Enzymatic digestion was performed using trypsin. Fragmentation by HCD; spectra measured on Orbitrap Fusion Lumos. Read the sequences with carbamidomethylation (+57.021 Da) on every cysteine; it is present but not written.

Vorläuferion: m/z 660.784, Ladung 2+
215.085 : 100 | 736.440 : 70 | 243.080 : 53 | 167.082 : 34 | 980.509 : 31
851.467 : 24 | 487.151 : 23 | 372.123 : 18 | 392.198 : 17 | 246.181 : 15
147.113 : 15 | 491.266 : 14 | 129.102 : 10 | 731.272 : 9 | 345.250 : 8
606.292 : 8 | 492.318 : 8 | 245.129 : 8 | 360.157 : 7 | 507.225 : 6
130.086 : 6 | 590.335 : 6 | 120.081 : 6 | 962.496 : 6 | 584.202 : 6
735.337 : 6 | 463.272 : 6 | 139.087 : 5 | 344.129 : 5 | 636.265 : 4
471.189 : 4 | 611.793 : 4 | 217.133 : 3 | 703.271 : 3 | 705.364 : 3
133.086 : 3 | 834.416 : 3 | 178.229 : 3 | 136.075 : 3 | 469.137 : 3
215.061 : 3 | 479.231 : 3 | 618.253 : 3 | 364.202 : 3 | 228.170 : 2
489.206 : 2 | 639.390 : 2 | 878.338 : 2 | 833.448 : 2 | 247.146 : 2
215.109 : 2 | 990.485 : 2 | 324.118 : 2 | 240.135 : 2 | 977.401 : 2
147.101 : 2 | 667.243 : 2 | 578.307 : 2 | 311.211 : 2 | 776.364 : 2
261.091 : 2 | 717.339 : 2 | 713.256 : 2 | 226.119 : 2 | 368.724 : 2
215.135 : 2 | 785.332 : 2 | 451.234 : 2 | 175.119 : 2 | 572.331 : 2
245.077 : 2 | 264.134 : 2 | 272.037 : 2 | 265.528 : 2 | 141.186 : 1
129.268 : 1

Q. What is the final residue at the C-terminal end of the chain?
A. It is lysine (K).

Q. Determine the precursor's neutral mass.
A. 1319.553 Da, where the mass equals 2 times (m/z − 1.00728).

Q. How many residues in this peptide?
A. 10 residues in total.

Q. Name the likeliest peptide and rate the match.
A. (+42.01)-S(+79.97)MEDPFFVVK [very strong, 99%]

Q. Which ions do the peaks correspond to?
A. 120.081 imm(F), 129.102 y1-H2O, 130.086 y1-NH3, 147.113 y1, 217.133 int(PF-CO), 228.170 y2-H2O, 243.080 b2-H3PO4, 245.077 int(ED), 245.129 int(PF), 246.181 y2, 247.146 int(FV), 261.091 int(ME), 345.250 y3, 360.157 int(DPF), 368.724 y6 2+, 372.123 b3-H3PO4, 392.198 int(PFF), 487.151 b4-H3PO4, 491.266 int(PFFV), 492.318 y4, 507.225 int(DPFF), 584.202 b5-H3PO4, 590.335 int(PFFVV), 611.793 prec-H3PO4 2+, 639.390 y5, 731.272 b6-H3PO4, 736.440 y6, 833.448 y7-H2O, 851.467 y7, 878.338 b7-H3PO4, 962.496 y8-H2O, 977.401 b8-H3PO4, 980.509 y8

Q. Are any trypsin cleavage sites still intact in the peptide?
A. Zero.

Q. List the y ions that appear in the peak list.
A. y1, y2, y3, y4, y5, y6, y7 and y8.

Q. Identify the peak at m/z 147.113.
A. m/z 147.113: y1, the last residue (K), charge 1+.

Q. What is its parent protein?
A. Syntaxin-6 (Stx6, Q9JKK1), residues 2 to 11.